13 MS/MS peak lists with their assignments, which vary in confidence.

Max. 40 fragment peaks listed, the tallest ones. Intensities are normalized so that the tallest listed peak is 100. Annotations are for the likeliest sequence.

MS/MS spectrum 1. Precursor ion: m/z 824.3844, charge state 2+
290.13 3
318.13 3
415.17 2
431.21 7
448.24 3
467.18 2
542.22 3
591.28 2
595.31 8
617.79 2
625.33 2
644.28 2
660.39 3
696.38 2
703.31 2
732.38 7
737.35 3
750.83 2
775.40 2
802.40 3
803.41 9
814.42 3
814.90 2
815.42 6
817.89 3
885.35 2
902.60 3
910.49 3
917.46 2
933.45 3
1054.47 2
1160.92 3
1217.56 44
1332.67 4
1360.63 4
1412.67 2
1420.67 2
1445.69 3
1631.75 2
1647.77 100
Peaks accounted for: none
Candidates: unassigned

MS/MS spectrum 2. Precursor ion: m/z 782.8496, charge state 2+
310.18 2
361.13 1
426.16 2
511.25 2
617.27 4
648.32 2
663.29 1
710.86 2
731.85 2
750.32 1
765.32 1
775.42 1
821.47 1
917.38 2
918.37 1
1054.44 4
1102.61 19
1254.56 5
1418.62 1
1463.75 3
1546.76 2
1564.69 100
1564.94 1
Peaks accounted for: 310.18 (y2); 617.27 (y4); 917.38 (y7); 1054.44 (y8); 1254.56 (y9); 511.25 (b3); 648.32 (b4); 1564.69 (parent)
Candidates: {"FYK(+72.02)HNADFC(+57.02)YK": "40%", "none of these": "60%"}

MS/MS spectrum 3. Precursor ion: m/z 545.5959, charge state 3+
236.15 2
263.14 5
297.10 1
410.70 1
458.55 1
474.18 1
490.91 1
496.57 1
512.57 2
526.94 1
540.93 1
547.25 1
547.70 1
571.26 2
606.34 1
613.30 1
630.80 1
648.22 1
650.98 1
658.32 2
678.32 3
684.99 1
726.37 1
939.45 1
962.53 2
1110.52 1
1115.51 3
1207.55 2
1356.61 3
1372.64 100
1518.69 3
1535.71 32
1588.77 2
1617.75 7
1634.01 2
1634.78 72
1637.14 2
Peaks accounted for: 571.26 (y5); 1115.51 (y9); 658.32 (y11^2); 1535.71 (y13); 263.14 (b2); 410.70 (b7^2); 1372.64 (b12); 1518.69 (y13-NH3); 678.32 (b12-NH3^2); 1634.78 (parent)
Candidates: {"VYGTVYHMIHGNPF": "98%"}
Precursor error: -3.2 ppm
Protein match: Glycine N-acyltransferase (Glyat, Q91XE0)
Organism: Mus musculus
Termini: one end was not made by the enzyme
Order not fixed by the main ion series: T4-V5, Y6-H7, M8-I9, H10-N12, P13-F14

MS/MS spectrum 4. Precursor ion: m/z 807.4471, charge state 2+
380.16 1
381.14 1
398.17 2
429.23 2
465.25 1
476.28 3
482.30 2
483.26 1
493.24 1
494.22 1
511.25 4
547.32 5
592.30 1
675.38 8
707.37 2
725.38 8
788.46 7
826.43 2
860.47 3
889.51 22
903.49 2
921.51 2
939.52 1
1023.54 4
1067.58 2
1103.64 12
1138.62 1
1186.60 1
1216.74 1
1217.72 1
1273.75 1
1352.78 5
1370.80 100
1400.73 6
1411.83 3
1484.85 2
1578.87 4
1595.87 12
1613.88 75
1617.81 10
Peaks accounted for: 476.28 (y4); 547.32 (y5); 675.38 (y6); 788.46 (y7); 889.51 (y8); 1103.64 (y9); 1216.74 (y10); 1273.75 (y11); 1370.80 (y12); 1484.85 (y13); 398.17 (b4); 511.25 (b5); 725.38 (b6); 826.43 (b7); 939.52 (b8); 1067.58 (b9); 1138.62 (b10); 1352.78 (y12-H2O); 380.16 (b4-H2O); 381.14 (b4-NH3); 493.24 (b5-H2O); 494.22 (b5-NH3); 707.37 (b6-H2O); 921.51 (b8-H2O); 483.26 (a5); 1613.88 (parent); 482.30 (int PGLK(+86.04))
Candidates: {"ENPGLK(+86.04)TIQATLSR": "90%"}
Precursor error: +0.8 ppm
Protein match: Peroxisomal sarcosine oxidase (Pipox, Q9D826)
Organism: Mus musculus
Order not fixed by the main ion series: T11-R14

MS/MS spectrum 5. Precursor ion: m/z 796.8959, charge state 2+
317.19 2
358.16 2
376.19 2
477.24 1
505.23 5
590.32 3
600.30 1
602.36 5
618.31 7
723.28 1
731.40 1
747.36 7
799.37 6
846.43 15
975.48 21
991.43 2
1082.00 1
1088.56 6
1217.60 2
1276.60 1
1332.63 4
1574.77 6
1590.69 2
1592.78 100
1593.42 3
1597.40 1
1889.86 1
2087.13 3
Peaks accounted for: 317.19 (y3); 602.36 (y5); 731.40 (y6); 846.43 (y7); 975.48 (y8); 1088.56 (y9); 1217.60 (y10); 1332.63 (y11); 376.19 (b3); 505.23 (b4); 618.31 (b5); 747.36 (b6); 991.43 (b8); 1276.60 (b10); 477.24 (a4); 590.32 (a5); 1592.78 (parent); 358.16 (int LDE)
Candidates: {"FLDELEDEAK(+86.04)AAR": "90%"}
Precursor error: +2.7 ppm
Protein match: Cytochrome c oxidase assembly factor 3 homolog, mitochondrial (Coa3, Q9D2R6)
Organism: Mus musculus
Order not fixed by the main ion series: F1-L2, A9-K10, A11-R13

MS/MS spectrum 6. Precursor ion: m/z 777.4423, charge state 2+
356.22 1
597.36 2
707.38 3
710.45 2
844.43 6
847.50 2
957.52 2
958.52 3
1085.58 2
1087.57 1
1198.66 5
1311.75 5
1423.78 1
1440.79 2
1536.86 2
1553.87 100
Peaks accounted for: 707.38 (y5); 844.43 (y6); 957.52 (y7); 1085.58 (y8); 1198.66 (y9); 1311.75 (y10); 1440.79 (y11); 356.22 (b3); 597.36 (b5); 710.45 (b6); 847.50 (b7); 1553.87 (parent)
Candidates: {"LEILQIHTK(+86.04)NMK": "85%", "none of these": "15%"}
Precursor error: +3.4 ppm
Protein match: Transitional endoplasmic reticulum ATPase (Vcp, Q01853)
Organism: Mus musculus
Order not fixed by the main ion series: T8-K12

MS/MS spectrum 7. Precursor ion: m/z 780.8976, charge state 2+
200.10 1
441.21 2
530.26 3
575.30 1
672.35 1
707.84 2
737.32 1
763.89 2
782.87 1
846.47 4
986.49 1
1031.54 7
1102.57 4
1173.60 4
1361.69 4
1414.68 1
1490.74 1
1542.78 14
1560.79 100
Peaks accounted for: 575.30 (y5); 846.47 (y7); 1031.54 (y9); 1102.57 (y10); 1173.60 (y11); 1361.69 (y13); 200.10 (b2); 530.26 (b6); 986.49 (b10); 1414.68 (b14); 707.84 (b14^2); 672.35 (y13-H2O^2); 441.21 (b5-H2O); 1560.79 (parent)
Candidates: {"AQTSAAGQGK(+86.04)EEAVK": "80%", "none of these": "20%"}

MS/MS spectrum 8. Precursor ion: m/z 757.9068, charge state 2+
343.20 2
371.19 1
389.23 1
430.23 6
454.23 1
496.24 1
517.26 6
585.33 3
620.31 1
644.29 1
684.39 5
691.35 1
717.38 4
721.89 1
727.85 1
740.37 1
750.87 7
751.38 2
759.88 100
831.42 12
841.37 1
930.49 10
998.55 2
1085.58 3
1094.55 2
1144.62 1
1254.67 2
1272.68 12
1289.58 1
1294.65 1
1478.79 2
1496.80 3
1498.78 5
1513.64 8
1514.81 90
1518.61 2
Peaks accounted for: 430.23 (y4); 517.26 (y5); 717.38 (y7); 831.42 (y8); 930.49 (y9); 1144.62 (y10); 1272.68 (y11); 371.19 (b3); 585.33 (b4); 684.39 (b5); 998.55 (b8); 1085.58 (b9); 1254.67 (y11-H2O); 343.20 (a3); 1514.81 (parent)
Candidates: {"LEQK(+86.04)VNSLSPADK": "90%"}
Precursor error: +0.2 ppm
Protein match: Presequence protease, mitochondrial (Pitrm1, Q8K411)
Organism: Mus musculus
Order not fixed by the main ion series: L1-E2, S7-L8, P10-K13

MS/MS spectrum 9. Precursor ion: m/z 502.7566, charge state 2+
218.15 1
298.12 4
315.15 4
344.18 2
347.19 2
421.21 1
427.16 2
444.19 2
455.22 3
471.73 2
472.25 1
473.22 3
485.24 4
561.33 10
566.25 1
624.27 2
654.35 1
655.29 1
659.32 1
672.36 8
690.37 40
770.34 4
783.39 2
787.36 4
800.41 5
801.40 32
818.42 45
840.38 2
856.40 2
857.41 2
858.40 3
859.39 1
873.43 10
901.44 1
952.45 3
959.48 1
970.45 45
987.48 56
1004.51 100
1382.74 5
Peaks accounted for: 218.15 (y2); 347.19 (y3); 561.33 (y4); 690.37 (y5); 818.42 (y6); 315.15 (b2); 444.19 (b3); 787.36 (b5); 858.40 (b6); 672.36 (y5-H2O); 800.41 (y6-H2O); 801.40 (y6-NH3); 298.12 (b2-NH3); 427.16 (b3-NH3); 770.34 (b5-NH3); 840.38 (b6-H2O); 1004.51 (parent); 344.18 (int EK(+86.04))
Candidates: {"WQEK(+86.04)EAK": "90%"}
Precursor error: +1.2 ppm
Protein match: Indolethylamine N-methyltransferase (Inmt, P40936)
Organism: Mus musculus
Order not fixed by the main ion series: none

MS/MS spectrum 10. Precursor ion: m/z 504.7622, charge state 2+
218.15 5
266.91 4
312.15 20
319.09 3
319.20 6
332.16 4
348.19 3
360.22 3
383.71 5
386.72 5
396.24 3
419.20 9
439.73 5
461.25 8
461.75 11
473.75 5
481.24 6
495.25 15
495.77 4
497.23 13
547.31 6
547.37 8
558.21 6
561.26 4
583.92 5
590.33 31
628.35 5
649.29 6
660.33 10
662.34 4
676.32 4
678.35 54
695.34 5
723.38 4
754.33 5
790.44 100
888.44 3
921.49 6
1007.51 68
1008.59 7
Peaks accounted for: 218.15 (y2); 360.22 (y4); 590.33 (y6); 790.44 (y7); 921.49 (y8); 461.25 (y8^2); 419.20 (b3)
Candidates: {"SMK(+72.02)MVAAAK": "75%", "none of these": "25%"}

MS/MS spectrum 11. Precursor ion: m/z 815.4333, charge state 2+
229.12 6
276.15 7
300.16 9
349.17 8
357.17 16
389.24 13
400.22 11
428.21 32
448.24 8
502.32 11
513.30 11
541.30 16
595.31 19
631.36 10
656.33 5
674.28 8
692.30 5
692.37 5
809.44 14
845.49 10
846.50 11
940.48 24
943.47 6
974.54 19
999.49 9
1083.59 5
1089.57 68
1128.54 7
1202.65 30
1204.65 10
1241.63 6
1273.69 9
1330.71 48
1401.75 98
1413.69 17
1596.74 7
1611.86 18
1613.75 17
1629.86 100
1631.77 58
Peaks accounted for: 276.15 (y2); 389.24 (y3); 502.32 (y4); 631.36 (y5); 845.49 (y6); 974.54 (y7); 1089.57 (y8); 1202.65 (y9); 1273.69 (y10); 1330.71 (y11); 1401.75 (y12); 229.12 (b2); 300.16 (b3); 357.17 (b4); 428.21 (b5); 541.30 (b6); 656.33 (b7); 999.49 (b9); 1128.54 (b10); 1241.63 (b11); 692.37 (y12-H2O^2); 400.22 (a5); 513.30 (a6); 1629.86 (parent)
Candidates: {"DLAGALDEK(+86.04)ELIEK": "90%"}
Precursor error: +0.7 ppm
Protein match: ADP-ribosylation factor-like protein 8A (Arl8a, Q8VEH3)
Organism: Mus musculus
Order not fixed by the main ion series: D1-L2, E13-K14

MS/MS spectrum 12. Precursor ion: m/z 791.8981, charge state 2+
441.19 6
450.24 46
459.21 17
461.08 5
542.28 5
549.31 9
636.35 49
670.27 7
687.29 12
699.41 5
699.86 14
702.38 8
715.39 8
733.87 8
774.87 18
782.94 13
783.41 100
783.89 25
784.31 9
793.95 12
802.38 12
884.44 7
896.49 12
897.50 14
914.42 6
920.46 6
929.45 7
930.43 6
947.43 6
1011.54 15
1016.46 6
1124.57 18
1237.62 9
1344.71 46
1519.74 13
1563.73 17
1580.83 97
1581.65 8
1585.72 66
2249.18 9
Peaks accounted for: 450.24 (y3); 549.31 (y4); 636.35 (y5); 783.41 (y6); 896.49 (y7); 1124.57 (y9); 459.21 (b3); 687.29 (b5); 947.43 (b7); 441.19 (b3-H2O); 670.27 (b5-NH3); 929.45 (b7-H2O); 930.43 (b7-NH3); 1016.46 (b8-H2O); 897.50 (y7 isotope)
Candidates: {"EDK(+86.04)NNLFSVQFR": "90%"}
Precursor error: +1.8 ppm
Protein match: Presequence protease, mitochondrial (Pitrm1, Q8K411)
Organism: Mus musculus
Order not fixed by the main ion series: E1-K3, Q10-R12

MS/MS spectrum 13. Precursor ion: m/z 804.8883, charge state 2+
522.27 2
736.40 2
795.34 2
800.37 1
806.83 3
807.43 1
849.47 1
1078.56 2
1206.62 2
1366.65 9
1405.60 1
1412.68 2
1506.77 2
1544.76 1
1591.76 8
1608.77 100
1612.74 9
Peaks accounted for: 522.27 (y4); 736.40 (y5); 849.47 (y6); 1078.56 (y8); 1206.62 (y10); 1366.65 (y11); 1608.77 (parent)
Candidates: {"LEC(+57.02)GANDIK(+86.04)M(+15.99)SLR": "40%", "none of these": "60%"}

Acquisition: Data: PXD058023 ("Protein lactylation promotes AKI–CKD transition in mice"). The biological source of the sample is Mus musculus. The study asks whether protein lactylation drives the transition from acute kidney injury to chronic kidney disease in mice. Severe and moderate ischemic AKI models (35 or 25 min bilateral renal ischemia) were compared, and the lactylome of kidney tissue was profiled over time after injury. enzyme=trypsin. Measurements were performed with timsTOF Pro as the instrument. Note that fragments of known charge are reported as if singly charged.